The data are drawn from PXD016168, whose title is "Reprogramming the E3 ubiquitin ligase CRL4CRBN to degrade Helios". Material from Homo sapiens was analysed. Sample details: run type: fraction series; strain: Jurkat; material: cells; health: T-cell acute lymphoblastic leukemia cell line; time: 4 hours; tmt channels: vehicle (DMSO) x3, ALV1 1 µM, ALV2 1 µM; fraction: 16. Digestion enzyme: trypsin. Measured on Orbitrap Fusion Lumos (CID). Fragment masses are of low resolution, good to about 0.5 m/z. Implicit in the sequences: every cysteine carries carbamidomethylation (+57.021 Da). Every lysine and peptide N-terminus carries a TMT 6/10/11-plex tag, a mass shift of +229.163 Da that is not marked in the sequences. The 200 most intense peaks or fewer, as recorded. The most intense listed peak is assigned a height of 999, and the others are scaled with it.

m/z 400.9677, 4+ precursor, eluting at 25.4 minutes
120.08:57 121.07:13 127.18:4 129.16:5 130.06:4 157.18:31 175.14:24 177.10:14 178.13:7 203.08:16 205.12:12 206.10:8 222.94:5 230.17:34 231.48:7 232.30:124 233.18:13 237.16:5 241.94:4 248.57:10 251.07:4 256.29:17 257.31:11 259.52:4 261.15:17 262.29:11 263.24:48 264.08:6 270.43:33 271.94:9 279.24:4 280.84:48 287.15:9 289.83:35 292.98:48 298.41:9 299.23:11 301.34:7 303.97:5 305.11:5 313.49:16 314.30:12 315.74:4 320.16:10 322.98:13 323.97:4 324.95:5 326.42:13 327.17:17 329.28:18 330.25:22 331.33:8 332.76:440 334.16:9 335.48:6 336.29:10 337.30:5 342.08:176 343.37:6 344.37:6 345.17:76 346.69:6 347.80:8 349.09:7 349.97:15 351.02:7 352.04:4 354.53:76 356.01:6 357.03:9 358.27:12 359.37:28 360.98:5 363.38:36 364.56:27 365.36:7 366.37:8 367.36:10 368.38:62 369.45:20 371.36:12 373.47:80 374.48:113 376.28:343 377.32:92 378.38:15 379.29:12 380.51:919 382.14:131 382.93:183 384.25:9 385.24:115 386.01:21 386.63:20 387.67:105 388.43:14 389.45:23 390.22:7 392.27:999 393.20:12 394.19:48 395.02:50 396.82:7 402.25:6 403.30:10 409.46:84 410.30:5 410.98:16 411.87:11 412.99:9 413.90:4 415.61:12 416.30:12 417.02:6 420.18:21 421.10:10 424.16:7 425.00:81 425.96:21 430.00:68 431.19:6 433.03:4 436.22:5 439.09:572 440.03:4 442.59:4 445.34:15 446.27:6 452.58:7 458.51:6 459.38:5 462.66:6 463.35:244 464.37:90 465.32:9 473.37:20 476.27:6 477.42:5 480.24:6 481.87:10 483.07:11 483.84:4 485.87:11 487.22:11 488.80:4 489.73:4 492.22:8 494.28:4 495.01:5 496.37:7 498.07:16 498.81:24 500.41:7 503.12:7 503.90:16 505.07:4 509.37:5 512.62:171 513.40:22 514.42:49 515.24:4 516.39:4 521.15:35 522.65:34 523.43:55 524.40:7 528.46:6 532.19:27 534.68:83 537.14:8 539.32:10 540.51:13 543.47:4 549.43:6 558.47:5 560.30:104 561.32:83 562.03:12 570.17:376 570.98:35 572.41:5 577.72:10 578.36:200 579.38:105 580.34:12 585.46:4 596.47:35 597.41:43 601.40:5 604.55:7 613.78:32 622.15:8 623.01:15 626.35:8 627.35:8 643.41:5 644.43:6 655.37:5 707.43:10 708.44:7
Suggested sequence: GDHSHLFDSK [very high, 99%]
PTMs: only the fixed ones
Monoisotopic mass: 1599.8411 Da
Error: +0.4 ppm
Cleavages seen: 4 of 9
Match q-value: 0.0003
Protein: RNA-binding protein 12B (RBM12B, Q8IXT5)
Location: 505-514
Species: Homo sapiens
Precursor neutral mass: 1599.842 Da
Stretches of unproven order: G1-H5, L6-F7
Matched peaks: immonium F 120.08; y2^2+ 232.30; b7^3+ 342.08; y1 376.28; y1 M+1 377.32; b8^3+ 380.51; b5^2+ 382.14; b9^3+ 409.46; b6^2+ or y9^3+ 439.09; y2 463.35; y2 M+1 464.37; b7^2+ 512.62; y3-H2O 560.30; b8^2+ 570.17; y3 578.36